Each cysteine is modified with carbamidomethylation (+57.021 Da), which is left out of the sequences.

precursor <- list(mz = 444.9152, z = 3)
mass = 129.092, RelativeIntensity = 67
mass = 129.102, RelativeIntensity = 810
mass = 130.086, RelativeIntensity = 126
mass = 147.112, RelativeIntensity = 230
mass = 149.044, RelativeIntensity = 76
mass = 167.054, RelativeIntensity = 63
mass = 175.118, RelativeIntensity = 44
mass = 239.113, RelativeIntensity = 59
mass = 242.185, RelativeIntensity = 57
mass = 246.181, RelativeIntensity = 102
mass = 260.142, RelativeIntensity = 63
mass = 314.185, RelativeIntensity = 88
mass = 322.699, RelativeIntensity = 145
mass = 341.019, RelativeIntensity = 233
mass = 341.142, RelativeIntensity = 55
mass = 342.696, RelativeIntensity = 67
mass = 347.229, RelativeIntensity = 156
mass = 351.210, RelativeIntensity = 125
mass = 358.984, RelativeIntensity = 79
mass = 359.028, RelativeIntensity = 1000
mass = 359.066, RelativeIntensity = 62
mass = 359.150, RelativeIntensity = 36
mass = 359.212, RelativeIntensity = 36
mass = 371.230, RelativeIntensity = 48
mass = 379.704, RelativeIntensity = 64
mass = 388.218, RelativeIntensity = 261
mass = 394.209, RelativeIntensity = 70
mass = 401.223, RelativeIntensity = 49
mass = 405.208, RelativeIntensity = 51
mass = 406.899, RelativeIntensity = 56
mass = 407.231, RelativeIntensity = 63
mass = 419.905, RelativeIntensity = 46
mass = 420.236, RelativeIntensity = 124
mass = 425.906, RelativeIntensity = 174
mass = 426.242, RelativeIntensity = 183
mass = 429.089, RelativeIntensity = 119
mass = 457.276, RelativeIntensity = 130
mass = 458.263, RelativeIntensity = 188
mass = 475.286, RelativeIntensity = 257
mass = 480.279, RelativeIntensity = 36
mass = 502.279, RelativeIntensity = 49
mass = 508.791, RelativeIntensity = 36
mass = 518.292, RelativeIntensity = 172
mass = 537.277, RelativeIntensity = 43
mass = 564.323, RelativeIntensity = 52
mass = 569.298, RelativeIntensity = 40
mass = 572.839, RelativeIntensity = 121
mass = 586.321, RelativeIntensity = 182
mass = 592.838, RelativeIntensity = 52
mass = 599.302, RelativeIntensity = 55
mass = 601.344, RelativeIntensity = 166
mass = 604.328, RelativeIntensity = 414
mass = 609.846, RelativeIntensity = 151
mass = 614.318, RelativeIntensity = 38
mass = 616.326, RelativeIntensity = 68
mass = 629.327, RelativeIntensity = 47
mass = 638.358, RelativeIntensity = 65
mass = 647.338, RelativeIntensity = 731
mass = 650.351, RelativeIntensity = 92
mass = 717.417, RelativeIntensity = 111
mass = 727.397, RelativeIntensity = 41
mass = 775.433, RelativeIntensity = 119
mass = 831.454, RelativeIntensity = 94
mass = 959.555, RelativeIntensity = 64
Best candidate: MK[GG]KNLEQTVK (favoured, 75%); alternatively MKK[GG]NLEQTVK (outside chance, 20%)
Fragment annotation (first sequence): 129.102: y1-18, 604.328: y5, 475.286: y4, 147.112: y1, 458.263: y4-17, 586.321: y5-18, 601.344: y9(2+), 347.229: y3, 457.276: y4-18, 130.086: y1-17, 717.417: y6, 246.181: y2, 831.454: y7, 616.326: b4, 959.555: y8, 407.231: y7-18(2+), 599.302: b4-17, 592.838: y9-17(2+), 502.279: b3, 359.212: y6(2+), 480.279: y8(2+)

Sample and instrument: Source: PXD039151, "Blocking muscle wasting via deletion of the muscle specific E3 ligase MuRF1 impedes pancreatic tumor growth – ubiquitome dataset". The sample was sourced from Mus musculus. The study asks whether the muscle-specific E3 ubiquitin ligase MuRF1 is required for muscle wasting caused by pancreatic cancer. Wild-type and MuRF1 knockout mice received orthotopic KPC pancreatic tumor cells or saline (sham), and tibialis anterior muscles were collected over tumor progression. This dataset covers the ubiquitinome, measured on pooled muscle samples per group. Conditions of this sample: material: tibialis anterior muscle (pooled); extract: diGly (K-ε-GG) ubiquitin remnant peptide enrichment. Proteolysis: trypsin. Instrument and fragmentation method: Orbitrap Fusion Lumos, HCD.